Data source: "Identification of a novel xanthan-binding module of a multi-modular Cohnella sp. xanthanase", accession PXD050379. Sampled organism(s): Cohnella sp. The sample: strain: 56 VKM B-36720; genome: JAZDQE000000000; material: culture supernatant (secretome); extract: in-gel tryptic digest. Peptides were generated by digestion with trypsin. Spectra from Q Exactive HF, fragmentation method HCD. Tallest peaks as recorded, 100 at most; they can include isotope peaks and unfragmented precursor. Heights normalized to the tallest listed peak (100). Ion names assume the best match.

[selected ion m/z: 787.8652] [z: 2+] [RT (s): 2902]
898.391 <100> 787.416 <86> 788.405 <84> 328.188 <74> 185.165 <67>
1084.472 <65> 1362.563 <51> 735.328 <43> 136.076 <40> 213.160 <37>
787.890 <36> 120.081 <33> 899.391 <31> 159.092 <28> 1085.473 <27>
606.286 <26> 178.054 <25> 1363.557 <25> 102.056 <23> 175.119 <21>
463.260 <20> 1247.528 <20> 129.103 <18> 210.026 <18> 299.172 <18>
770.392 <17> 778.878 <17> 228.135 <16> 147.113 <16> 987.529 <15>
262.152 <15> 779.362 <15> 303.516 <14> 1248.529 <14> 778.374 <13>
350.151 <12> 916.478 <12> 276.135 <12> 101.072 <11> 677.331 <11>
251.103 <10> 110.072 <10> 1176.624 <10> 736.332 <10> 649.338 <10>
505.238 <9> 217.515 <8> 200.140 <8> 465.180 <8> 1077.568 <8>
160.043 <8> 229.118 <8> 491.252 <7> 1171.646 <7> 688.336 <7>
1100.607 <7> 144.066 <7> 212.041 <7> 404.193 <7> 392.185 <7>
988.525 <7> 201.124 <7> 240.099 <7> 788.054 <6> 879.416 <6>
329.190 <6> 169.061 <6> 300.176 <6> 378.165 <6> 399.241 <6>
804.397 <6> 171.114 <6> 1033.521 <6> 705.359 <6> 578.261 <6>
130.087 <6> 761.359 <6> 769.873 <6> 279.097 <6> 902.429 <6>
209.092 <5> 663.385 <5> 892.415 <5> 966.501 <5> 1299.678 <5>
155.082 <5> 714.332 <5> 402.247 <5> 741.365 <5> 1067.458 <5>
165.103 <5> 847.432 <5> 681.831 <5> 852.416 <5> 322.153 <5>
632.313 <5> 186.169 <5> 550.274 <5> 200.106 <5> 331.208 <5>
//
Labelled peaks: 175.119 -> y(1) +R, 262.152 -> y(2) +S, 505.238 -> y(4) +NE, 606.286 -> y(5) +T, 735.328 -> y(6) +E, 898.391 -> y(7) +Y, 1084.472 -> y(8) +W, 1247.528 -> y(9) +Y, 1362.563 -> y(10) +D, 213.160 -> b(2) +VL, 328.188 -> b(3) +D, 491.252 -> b(4) +Y, 677.331 -> b(5) +W, 185.165 -> a(2), 649.338 -> a(5), 201.124 -> int LD-CO, 229.118 -> int LD, 251.103 -> int DY-CO, 279.097 -> int DY, 350.151 -> int YW, 392.185 -> int LDY, 465.180 -> int DYW, 578.261 -> int LDYW, 102.056 -> Imm-E, 136.076 -> Imm-Y, 159.092 -> Imm-W, 186.169 -> a(2)+i, 329.190 -> b(3)+i, 736.332 -> y(6)+i, 899.391 -> y(7)+i, 1085.473 -> y(8)+i, 1248.529 -> y(9)+i, 1363.557 -> y(10)+i
Matches:
- VLDYWYETNESR | 0.99
Calculated monoisotopic mass: 1573.7049 Da | Precursor error: +7.0 ppm | Explained intensity: 51% | Cleavages seen: 9 of 11 | Neutral mass: 1573.716 Da